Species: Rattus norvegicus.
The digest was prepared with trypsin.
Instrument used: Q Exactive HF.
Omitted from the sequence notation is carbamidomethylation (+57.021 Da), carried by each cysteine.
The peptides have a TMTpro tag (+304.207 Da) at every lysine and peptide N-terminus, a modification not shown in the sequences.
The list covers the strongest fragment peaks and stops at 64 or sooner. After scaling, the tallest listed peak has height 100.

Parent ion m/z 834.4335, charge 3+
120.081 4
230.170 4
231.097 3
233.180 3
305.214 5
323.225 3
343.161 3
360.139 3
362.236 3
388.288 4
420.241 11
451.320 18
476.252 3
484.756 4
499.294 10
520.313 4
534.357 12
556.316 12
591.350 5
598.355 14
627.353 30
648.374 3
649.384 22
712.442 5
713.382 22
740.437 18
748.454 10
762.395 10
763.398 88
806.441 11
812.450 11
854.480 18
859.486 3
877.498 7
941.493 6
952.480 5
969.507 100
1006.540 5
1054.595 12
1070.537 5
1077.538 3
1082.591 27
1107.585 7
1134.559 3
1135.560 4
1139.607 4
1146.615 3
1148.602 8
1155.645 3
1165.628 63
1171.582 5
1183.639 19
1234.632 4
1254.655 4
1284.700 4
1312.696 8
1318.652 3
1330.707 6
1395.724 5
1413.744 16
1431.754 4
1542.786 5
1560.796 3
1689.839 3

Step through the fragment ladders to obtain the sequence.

A neutral mass of 2500.279 Da follows from the precursor at m/z 834.4335 with charge 3+.

y ladder as read from the C-terminus, with water plus a proton (19.018) as the base:
y1 451.320: +432.302 = K(+304.21)
y2 598.355: +147.035 = M(+15.99)
y3 713.382: +115.027 = D
y4 812.450: +99.068 = V
y5 941.493: +129.043 = E
y6 1070.537: +129.044 = E
y7 1171.582: +101.045 = T
y8 1318.652: +147.070 = F
Step from the final y ion to the whole peptide (MH+): 1182.63 = an unresolved gap

b series, read from the N-terminus, beginning at a proton (1.007):
b1 362.236: +361.229 = G with the terminal +304.21
b2 499.294: +137.058 = H
b3 556.316: +57.022 = G
b4 627.353: +71.037 = A
b5 740.437: +113.084 = L/I
b6 854.480: +114.043 = N
b7 969.507: +115.027 = D
b8 1082.591: +113.084 = L/I
b9 1183.639: +101.048 = T
b10 1330.707: +147.068 = F
b11 1431.754: +101.047 = T
b12 1560.796: +129.042 = E
b13 1689.839: +129.043 = E

Record: peptide GHGALNDLTFTEEVDM[Oxidation]K, matched; mass 2500.276 Da, calculated. Note that the steps do not separate L from I.

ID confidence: 99%
Peak assignments: immonium F at 120.081, int. TE at 231.097, tag ion at 305.214, int. LND at 343.161, int. TEE at 360.139, b1 at 362.236, y1 at 451.320, b7-H2O^2+ at 476.252, b2 at 499.294, y2-CH4SO at 534.357, b3 at 556.316, y2 at 598.355, b4 at 627.353, y3-CH4SO at 649.384, a5 at 712.442, y3 at 713.382, b5 at 740.437, y4-CH4SO at 748.454, y4 at 812.450, b6 at 854.480, y5-CH4SO at 877.498, y5 at 941.493, b15^2+ at 952.480, b7 at 969.507, y6-CH4SO at 1006.540, a8 at 1054.595, y6 at 1070.537, b8 at 1082.591, y7-CH4SO at 1107.585, a9 at 1155.645, b9-H2O at 1165.628, y7 at 1171.582, b9 at 1183.639, y8-CH4SO at 1254.655, b10-H2O at 1312.696, y8 at 1318.652, b10 at 1330.707, b11-H2O at 1413.744, b11 at 1431.754, b12-H2O at 1542.786, b12 at 1560.796, b13 at 1689.839